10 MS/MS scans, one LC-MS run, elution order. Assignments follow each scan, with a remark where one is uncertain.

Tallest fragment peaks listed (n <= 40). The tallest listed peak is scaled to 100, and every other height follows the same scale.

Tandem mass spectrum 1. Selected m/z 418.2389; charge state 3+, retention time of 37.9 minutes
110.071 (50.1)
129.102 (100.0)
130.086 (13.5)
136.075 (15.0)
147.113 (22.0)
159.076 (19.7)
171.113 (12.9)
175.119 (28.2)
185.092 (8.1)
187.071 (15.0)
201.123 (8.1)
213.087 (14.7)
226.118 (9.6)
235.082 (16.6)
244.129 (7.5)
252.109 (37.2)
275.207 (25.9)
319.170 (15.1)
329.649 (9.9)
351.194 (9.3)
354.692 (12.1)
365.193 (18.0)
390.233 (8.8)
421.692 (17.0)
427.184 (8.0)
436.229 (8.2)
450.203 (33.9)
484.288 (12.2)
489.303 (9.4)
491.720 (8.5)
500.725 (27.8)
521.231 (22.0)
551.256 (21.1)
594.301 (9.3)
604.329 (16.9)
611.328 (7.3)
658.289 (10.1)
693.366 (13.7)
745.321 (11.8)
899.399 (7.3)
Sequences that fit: {"DAVVGRPPADKK": "90%"}
Organism: Mus musculus | Order taken from the database: D1-A2, V4-A9
Ions assigned:
110.071 (50.1) ?
129.102 (100.0) y1-18
130.086 (13.5) y1-17
136.075 (15.0) ?
147.113 (22.0) y1
159.076 (19.7) a2
171.113 (12.9) ?
175.119 (28.2) ?
185.092 (8.1) ?
187.071 (15.0) b2
201.123 (8.1) ?
213.087 (14.7) ?
226.118 (9.6) ?
235.082 (16.6) ?
244.129 (7.5) ?
252.109 (37.2) ?
275.207 (25.9) y2
319.170 (15.1) ?
329.649 (9.9) ?
351.194 (9.3) ?
354.692 (12.1) ?
365.193 (18.0) ?
390.233 (8.8) y3
421.692 (17.0) ?
427.184 (8.0) ?
436.229 (8.2) ?
450.203 (33.9) ?
484.288 (12.2) y9^2
489.303 (9.4) ?
491.720 (8.5) ?
500.725 (27.8) ?
521.231 (22.0) ?
551.256 (21.1) ?
594.301 (9.3) ?
604.329 (16.9) ?
611.328 (7.3) ?
658.289 (10.1) ?
693.366 (13.7) ?
745.321 (11.8) ?
899.399 (7.3) ?

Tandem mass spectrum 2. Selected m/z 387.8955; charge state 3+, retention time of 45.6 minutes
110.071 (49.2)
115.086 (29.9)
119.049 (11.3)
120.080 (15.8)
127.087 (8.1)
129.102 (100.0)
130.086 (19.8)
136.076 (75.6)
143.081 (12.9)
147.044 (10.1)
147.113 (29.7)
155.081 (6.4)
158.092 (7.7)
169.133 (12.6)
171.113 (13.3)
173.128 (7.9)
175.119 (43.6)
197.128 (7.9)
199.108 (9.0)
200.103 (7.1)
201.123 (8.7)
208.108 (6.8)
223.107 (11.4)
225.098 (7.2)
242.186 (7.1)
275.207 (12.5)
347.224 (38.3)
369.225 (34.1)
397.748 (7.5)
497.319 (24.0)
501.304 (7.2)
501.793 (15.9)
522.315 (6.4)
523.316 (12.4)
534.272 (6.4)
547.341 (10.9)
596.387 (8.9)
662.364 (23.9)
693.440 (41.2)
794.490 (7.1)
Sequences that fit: {"AAQPTPVKPPR": "99%"}
Organism: Mus musculus | Order taken from the database: Q3-P4
Ions assigned:
110.071 (49.2) ?
115.086 (29.9) a2
119.049 (11.3) ?
120.080 (15.8) ?
127.087 (8.1) ?
129.102 (100.0) ?
130.086 (19.8) ?
136.076 (75.6) ?
143.081 (12.9) b2
147.044 (10.1) ?
147.113 (29.7) ?
155.081 (6.4) ?
158.092 (7.7) y1-17
169.133 (12.6) ?
171.113 (13.3) ?
173.128 (7.9) ?
175.119 (43.6) y1
197.128 (7.9) ?
199.108 (9.0) ?
200.103 (7.1) ?
201.123 (8.7) ?
208.108 (6.8) ?
223.107 (11.4) ?
225.098 (7.2) ?
242.186 (7.1) ?
275.207 (12.5) ?
347.224 (38.3) y6^2
369.225 (34.1) y3
397.748 (7.5) y7^2
497.319 (24.0) y4
501.304 (7.2) ?
501.793 (15.9) y9-17^2
522.315 (6.4) ?
523.316 (12.4) ?
534.272 (6.4) ?
547.341 (10.9) ?
596.387 (8.9) y5
662.364 (23.9) ?
693.440 (41.2) y6
794.490 (7.1) y7

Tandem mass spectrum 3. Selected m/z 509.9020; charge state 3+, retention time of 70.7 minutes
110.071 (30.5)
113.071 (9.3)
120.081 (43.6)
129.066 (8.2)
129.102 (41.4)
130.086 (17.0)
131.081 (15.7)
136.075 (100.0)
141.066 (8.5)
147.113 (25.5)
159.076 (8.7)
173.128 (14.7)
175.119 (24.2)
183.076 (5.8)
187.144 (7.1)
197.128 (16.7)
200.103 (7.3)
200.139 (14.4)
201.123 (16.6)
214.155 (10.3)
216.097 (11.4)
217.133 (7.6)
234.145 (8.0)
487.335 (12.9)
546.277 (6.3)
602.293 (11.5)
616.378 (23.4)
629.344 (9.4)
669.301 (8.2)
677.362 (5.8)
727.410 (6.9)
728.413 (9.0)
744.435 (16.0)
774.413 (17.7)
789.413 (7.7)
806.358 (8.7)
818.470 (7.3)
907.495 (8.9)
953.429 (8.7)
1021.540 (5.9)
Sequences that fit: {"GTESSIFHC[Carbamidomethyl]QFSK": "99%"}
Organism: Mus musculus | Order taken from the database: G1-T2, E3-I6, C9-F11
Ions assigned:
110.071 (30.5) immonium H
113.071 (9.3) ?
120.081 (43.6) immonium F
129.066 (8.2) ?
129.102 (41.4) y1-18
130.086 (17.0) y1-17
131.081 (15.7) a2
136.075 (100.0) ?
141.066 (8.5) b2-18
147.113 (25.5) y1
159.076 (8.7) b2
173.128 (14.7) ?
175.119 (24.2) ?
183.076 (5.8) ?
187.144 (7.1) ?
197.128 (16.7) ?
200.103 (7.3) ?
200.139 (14.4) ?
201.123 (16.6) ?
214.155 (10.3) ?
216.097 (11.4) ?
217.133 (7.6) ?
234.145 (8.0) y2
487.335 (12.9) ?
546.277 (6.3) ?
602.293 (11.5) ?
616.378 (23.4) ?
629.344 (9.4) ?
669.301 (8.2) y5
677.362 (5.8) ?
727.410 (6.9) ?
728.413 (9.0) ?
744.435 (16.0) ?
774.413 (17.7) ?
789.413 (7.7) ?
806.358 (8.7) y6
818.470 (7.3) ?
907.495 (8.9) ?
953.429 (8.7) y7
1021.540 (5.9) ?

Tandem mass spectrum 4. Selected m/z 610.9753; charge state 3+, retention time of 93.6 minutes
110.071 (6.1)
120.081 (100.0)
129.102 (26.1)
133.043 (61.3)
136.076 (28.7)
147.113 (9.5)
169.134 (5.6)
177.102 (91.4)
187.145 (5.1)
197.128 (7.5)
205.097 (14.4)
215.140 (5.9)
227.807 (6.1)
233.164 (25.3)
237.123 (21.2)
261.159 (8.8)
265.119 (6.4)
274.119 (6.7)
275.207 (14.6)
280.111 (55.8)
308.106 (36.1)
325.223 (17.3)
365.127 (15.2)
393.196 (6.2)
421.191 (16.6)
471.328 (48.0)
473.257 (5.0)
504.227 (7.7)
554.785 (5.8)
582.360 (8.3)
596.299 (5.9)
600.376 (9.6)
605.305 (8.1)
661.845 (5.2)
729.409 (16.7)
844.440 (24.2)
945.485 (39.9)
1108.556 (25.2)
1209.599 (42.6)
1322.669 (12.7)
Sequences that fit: {"HEFILTGFTKHPEM[Oxidation]K": "50%", "DEEGNEIKESNARIVK": "10%"}
Ions assigned (best match):
110.071 (6.1) immonium H
120.081 (100.0) immonium F
129.102 (26.1) y1-18
133.043 (61.3) ?
136.076 (28.7) ?
147.113 (9.5) y1
169.134 (5.6) ?
177.102 (91.4) ?
187.145 (5.1) ?
197.128 (7.5) ?
205.097 (14.4) ?
215.140 (5.9) ?
227.807 (6.1) ?
233.164 (25.3) ?
237.123 (21.2) ?
261.159 (8.8) ?
265.119 (6.4) ?
274.119 (6.7) ?
275.207 (14.6) ?
280.111 (55.8) ?
308.106 (36.1) ?
325.223 (17.3) ?
365.127 (15.2) ?
393.196 (6.2) y6^2
421.191 (16.6) ?
471.328 (48.0) ?
473.257 (5.0) y12^3
504.227 (7.7) ?
554.785 (5.8) ?
582.360 (8.3) ?
596.299 (5.9) y10^2
600.376 (9.6) ?
605.305 (8.1) p-17^3
661.845 (5.2) ?
729.409 (16.7) ?
844.440 (24.2) ?
945.485 (39.9) b8
1108.556 (25.2) ?
1209.599 (42.6) ?
1322.669 (12.7) ?
Likely co-fragmented peptide: GFC[Carbamidomethyl]FITYTDEEPVKK (3+), giving 205.10: b2, 275.21: y2, 365.13: b3, 471.33: y4, 600.38: y5, 729.41: y6, 844.44: y7, 1108.56: y9, 1209.60: y10

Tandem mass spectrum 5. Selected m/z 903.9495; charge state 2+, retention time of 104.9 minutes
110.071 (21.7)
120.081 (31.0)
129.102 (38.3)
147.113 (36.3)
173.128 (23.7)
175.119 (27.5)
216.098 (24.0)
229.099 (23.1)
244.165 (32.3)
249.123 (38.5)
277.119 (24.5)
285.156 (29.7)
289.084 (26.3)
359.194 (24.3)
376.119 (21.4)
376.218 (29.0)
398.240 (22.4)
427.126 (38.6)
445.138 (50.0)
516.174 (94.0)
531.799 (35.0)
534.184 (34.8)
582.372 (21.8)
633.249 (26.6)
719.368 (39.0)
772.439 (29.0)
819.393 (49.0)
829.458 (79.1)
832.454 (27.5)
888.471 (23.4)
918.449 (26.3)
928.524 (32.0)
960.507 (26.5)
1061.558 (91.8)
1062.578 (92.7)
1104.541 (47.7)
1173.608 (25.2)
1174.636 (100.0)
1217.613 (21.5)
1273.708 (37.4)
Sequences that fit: {"[Acetyl]-MDSSAVITQISKEEAR": "99%"}
Organism: Mus musculus | Order taken from the database: M1-D2, S4-A5, S11-A15
Ions assigned:
110.071 (21.7) ?
120.081 (31.0) ?
129.102 (38.3) ?
147.113 (36.3) ?
173.128 (23.7) ?
175.119 (27.5) y1
216.098 (24.0) ?
229.099 (23.1) ?
244.165 (32.3) ?
249.123 (38.5) ?
277.119 (24.5) ?
285.156 (29.7) ?
289.084 (26.3) b2
359.194 (24.3) ?
376.119 (21.4) b3
376.218 (29.0) ?
398.240 (22.4) ?
427.126 (38.6) ?
445.138 (50.0) b4-18
516.174 (94.0) b5-18
531.799 (35.0) ?
534.184 (34.8) b5
582.372 (21.8) ?
633.249 (26.6) b6
719.368 (39.0) y6
772.439 (29.0) ?
819.393 (49.0) ?
829.458 (79.1) ?
832.454 (27.5) y7
888.471 (23.4) ?
918.449 (26.3) ?
928.524 (32.0) ?
960.507 (26.5) y8
1061.558 (91.8) y9
1062.578 (92.7) ?
1104.541 (47.7) ?
1173.608 (25.2) ?
1174.636 (100.0) y10
1217.613 (21.5) ?
1273.708 (37.4) y11

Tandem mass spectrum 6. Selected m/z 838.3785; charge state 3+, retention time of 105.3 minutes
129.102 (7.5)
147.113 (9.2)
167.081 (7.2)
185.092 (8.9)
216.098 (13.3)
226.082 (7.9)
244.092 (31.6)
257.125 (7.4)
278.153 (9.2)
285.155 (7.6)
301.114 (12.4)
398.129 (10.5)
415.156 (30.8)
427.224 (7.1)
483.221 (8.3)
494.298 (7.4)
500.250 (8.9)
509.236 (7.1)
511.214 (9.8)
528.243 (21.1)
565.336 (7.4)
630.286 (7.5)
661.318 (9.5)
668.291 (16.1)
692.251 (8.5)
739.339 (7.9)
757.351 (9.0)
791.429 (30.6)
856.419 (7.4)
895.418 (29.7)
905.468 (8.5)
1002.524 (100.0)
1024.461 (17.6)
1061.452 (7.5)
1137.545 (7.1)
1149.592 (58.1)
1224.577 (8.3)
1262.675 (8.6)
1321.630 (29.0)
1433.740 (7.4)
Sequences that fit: {"MEGGSTEIGAQMPSLEGGLSTSDMK": "90%"}
Organism: Mus musculus | Order taken from the database: M1-E7, I8-Q11, G17-L19, S20-D23
Ions assigned:
129.102 (7.5) y1-18
147.113 (9.2) y1
167.081 (7.2) ?
185.092 (8.9) ?
216.098 (13.3) ?
226.082 (7.9) ?
244.092 (31.6) ?
257.125 (7.4) int(GAQ)
278.153 (9.2) y2
285.155 (7.6) ?
301.114 (12.4) ?
398.129 (10.5) ?
415.156 (30.8) ?
427.224 (7.1) ?
483.221 (8.3) ?
494.298 (7.4) ?
500.250 (8.9) ?
509.236 (7.1) ?
511.214 (9.8) ?
528.243 (21.1) ?
565.336 (7.4) ?
630.286 (7.5) ?
661.318 (9.5) y13^2
668.291 (16.1) y6
692.251 (8.5) b7
739.339 (7.9) ?
757.351 (9.0) ?
791.429 (30.6) ?
856.419 (7.4) ?
895.418 (29.7) y9
905.468 (8.5) ?
1002.524 (100.0) ?
1024.461 (17.6) y10
1061.452 (7.5) b11
1137.545 (7.1) y11
1149.592 (58.1) ?
1224.577 (8.3) y12
1262.675 (8.6) ?
1321.630 (29.0) y13
1433.740 (7.4) ?
Likely co-fragmented peptide: NEGNIFPNPEATFVK (2+), giving 244.09: b2, 301.11: b3, 415.16: b4, 494.30: y4, 528.24: b5, 565.34: y5, 791.43: y7, 905.47: y8, 1002.52: y9, 1149.59: y10, 1262.68: y11, 1433.74: y13

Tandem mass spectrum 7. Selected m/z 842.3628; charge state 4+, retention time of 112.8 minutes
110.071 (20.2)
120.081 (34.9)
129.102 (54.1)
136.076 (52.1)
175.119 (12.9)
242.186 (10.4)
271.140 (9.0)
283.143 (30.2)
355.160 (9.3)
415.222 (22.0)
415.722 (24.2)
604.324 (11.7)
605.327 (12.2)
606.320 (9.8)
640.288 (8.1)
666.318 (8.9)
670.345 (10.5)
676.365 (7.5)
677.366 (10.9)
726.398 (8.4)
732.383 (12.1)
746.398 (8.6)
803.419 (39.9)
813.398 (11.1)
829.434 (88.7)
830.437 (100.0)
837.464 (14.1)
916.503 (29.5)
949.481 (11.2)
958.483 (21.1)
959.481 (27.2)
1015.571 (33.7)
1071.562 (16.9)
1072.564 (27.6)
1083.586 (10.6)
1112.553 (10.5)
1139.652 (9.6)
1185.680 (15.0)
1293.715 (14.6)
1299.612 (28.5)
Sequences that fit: {"YFEMTHNVDDC[Carbamidomethyl]GFSLNHPNQFFFESQR": "60%"}
Ions assigned:
110.071 (20.2) immonium H
120.081 (34.9) immonium F
129.102 (54.1) ?
136.076 (52.1) immonium Y
175.119 (12.9) y1
242.186 (10.4) ?
271.140 (9.0) ?
283.143 (30.2) a2
355.160 (9.3) ?
415.222 (22.0) ?
415.722 (24.2) ?
604.324 (11.7) ?
605.327 (12.2) ?
606.320 (9.8) ?
640.288 (8.1) ?
666.318 (8.9) y5
670.345 (10.5) ?
676.365 (7.5) ?
677.366 (10.9) ?
726.398 (8.4) ?
732.383 (12.1) ?
746.398 (8.6) ?
803.419 (39.9) ?
813.398 (11.1) y6
829.434 (88.7) ?
830.437 (100.0) ?
837.464 (14.1) ?
916.503 (29.5) ?
949.481 (11.2) ?
958.483 (21.1) ?
959.481 (27.2) ?
1015.571 (33.7) ?
1071.562 (16.9) ?
1072.564 (27.6) ?
1083.586 (10.6) ?
1112.553 (10.5) ?
1139.652 (9.6) ?
1185.680 (15.0) ?
1293.715 (14.6) ?
1299.612 (28.5) y10
Likely co-fragmented peptide: LKPEQLGDISVGNVLEPGAGAVMAR (3+), giving 242.19: b2, 604.32: y6, 732.38: y8, 829.43: y9, 958.48: y10, 1071.56: y11

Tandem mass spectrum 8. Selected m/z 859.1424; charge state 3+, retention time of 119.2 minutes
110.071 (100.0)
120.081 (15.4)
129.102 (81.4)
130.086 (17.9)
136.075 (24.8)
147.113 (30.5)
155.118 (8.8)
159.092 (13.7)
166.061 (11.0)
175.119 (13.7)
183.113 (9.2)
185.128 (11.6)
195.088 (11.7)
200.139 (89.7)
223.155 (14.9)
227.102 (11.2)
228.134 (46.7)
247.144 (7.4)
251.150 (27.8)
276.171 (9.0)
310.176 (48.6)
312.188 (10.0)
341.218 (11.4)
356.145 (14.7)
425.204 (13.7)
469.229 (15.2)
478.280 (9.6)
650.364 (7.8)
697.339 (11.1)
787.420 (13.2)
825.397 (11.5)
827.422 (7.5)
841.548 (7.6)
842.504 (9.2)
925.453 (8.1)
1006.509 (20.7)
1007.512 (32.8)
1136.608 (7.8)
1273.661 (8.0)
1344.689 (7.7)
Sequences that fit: {"LALSPDTHVLALATGTNIHLFNTR": "90%"}
Organism: Mus musculus | Order taken from the database: L1-A2, L3-L12, T14-I18, L20-N22
Ions assigned:
110.071 (100.0) immonium H
120.081 (15.4) immonium F
129.102 (81.4) ?
130.086 (17.9) ?
136.075 (24.8) ?
147.113 (30.5) ?
155.118 (8.8) ?
159.092 (13.7) ?
166.061 (11.0) ?
175.119 (13.7) y1
183.113 (9.2) ?
185.128 (11.6) b2
195.088 (11.7) ?
200.139 (89.7) ?
223.155 (14.9) ?
227.102 (11.2) ?
228.134 (46.7) ?
247.144 (7.4) ?
251.150 (27.8) ?
276.171 (9.0) y2
310.176 (48.6) ?
312.188 (10.0) ?
341.218 (11.4) ?
356.145 (14.7) ?
425.204 (13.7) ?
469.229 (15.2) ?
478.280 (9.6) int(NIHL)
650.364 (7.8) y5
697.339 (11.1) ?
787.420 (13.2) y6
825.397 (11.5) ?
827.422 (7.5) ?
841.548 (7.6) ?
842.504 (9.2) ?
925.453 (8.1) ?
1006.509 (20.7) ?
1007.512 (32.8) ?
1136.608 (7.8) ?
1273.661 (8.0) y11
1344.689 (7.7) y12

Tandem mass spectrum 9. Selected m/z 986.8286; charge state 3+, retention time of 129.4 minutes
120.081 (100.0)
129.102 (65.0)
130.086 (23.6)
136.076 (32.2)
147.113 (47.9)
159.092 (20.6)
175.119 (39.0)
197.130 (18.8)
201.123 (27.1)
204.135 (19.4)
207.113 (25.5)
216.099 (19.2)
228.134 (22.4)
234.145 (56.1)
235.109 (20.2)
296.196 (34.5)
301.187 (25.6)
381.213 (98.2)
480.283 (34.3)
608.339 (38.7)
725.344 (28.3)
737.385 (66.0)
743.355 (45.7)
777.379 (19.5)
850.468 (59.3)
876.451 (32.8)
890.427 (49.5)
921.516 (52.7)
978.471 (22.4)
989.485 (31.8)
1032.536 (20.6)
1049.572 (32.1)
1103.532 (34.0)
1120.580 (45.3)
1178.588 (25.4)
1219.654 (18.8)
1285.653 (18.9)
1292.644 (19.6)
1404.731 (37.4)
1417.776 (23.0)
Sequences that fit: {"[Acetyl]-ASDEGKLFVGGLSFDTNEQALEQVFSK": "90%"}
Organism: Mus musculus | Order taken from the database: A1-L7, L12-T16
Ions assigned:
120.081 (100.0) immonium F
129.102 (65.0) y1-18
130.086 (23.6) y1-17
136.076 (32.2) ?
147.113 (47.9) y1
159.092 (20.6) ?
175.119 (39.0) ?
197.130 (18.8) ?
201.123 (27.1) int(LS)
204.135 (19.4) ?
207.113 (25.5) int(SF-28)
216.099 (19.2) int(TN)
228.134 (22.4) int(QV)
234.145 (56.1) y2
235.109 (20.2) int(SF)
296.196 (34.5) ?
301.187 (25.6) ?
381.213 (98.2) y3
480.283 (34.3) y4
608.339 (38.7) y5
725.344 (28.3) b7-18
737.385 (66.0) y6
743.355 (45.7) b7
777.379 (19.5) ?
850.468 (59.3) y7
876.451 (32.8) ?
890.427 (49.5) b8
921.516 (52.7) y8
978.471 (22.4) ?
989.485 (31.8) b9
1032.536 (20.6) y9-17
1049.572 (32.1) y9
1103.532 (34.0) b11
1120.580 (45.3) ?
1178.588 (25.4) y10
1219.654 (18.8) ?
1285.653 (18.9) b13-18
1292.644 (19.6) y11
1404.731 (37.4) ?
1417.776 (23.0) ?

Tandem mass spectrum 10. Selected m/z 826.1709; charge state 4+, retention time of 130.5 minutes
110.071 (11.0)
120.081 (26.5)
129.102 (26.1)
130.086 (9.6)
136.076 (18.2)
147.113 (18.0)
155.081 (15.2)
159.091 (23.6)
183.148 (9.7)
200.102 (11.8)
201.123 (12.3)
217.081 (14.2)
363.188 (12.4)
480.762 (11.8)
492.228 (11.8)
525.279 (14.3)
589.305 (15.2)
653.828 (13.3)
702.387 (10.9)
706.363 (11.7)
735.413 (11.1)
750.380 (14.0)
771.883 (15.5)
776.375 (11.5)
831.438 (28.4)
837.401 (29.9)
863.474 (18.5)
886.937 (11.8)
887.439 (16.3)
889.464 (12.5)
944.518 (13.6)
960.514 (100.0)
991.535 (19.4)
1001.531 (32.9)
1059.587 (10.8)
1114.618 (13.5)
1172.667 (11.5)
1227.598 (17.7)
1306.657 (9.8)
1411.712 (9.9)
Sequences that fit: {"KSLEMLELGLSEAQVMMALSNHLNAVESEK": "90%"}
Organism: Mus musculus | Order taken from the database: K1-M5, S11-Q14, A18-L19, S20-H22, N24-V26, S28-E29
Ions assigned:
110.071 (11.0) immonium H
120.081 (26.5) ?
129.102 (26.1) y1-18
130.086 (9.6) y1-17
136.076 (18.2) ?
147.113 (18.0) y1
155.081 (15.2) ?
159.091 (23.6) ?
183.148 (9.7) ?
200.102 (11.8) int(AQ)
201.123 (12.3) int(SL)
217.081 (14.2) int(SE)
363.188 (12.4) y3
480.762 (11.8) ?
492.228 (11.8) y4
525.279 (14.3) ?
589.305 (15.2) b5
653.828 (13.3) ?
702.387 (10.9) b6
706.363 (11.7) y13^2
735.413 (11.1) ?
750.380 (14.0) ?
771.883 (15.5) y14^2
776.375 (11.5) y7
831.438 (28.4) b7
837.401 (29.9) y15^2
863.474 (18.5) ?
886.937 (11.8) y16^2
887.439 (16.3) y16^2 13C
889.464 (12.5) y8
944.518 (13.6) b8
960.514 (100.0) ?
991.535 (19.4) ?
1001.531 (32.9) b9
1059.587 (10.8) ?
1114.618 (13.5) b10
1172.667 (11.5) ?
1227.598 (17.7) y11
1306.657 (9.8) ?
1411.712 (9.9) y13

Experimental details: Source species: Mus musculus. Protease for the digest: trypsin. Instrument: Orbitrap Exploris 480 (fragmentation by HCD).